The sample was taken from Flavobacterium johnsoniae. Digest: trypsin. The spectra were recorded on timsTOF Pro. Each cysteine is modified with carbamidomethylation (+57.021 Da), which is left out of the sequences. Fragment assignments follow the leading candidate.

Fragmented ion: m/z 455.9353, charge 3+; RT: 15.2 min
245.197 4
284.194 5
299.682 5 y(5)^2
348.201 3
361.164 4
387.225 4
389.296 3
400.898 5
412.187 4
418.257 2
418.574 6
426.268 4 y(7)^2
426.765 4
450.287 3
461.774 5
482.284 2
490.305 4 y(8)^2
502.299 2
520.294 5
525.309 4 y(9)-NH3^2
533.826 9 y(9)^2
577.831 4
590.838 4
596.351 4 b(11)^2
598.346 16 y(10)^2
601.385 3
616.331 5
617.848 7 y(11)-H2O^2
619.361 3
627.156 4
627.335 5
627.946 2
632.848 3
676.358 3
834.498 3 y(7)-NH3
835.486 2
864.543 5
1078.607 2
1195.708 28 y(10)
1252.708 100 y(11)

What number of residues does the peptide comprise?
The peptide is 12 residues long.

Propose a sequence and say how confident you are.
LGESKPRPLNVR (0.99)

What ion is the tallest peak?
m/z 1252.708 is assigned as y(11), that is, the last 11 residues (GESKPRPLNVR), charge 1+.

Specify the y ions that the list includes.
y5, y7, y8, y9, y10 and y11.

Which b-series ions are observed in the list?
b11.

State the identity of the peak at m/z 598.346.
The signal at m/z 598.346 is annotated y(10)^2: the last 10 residues (ESKPRPLNVR), charge 2+.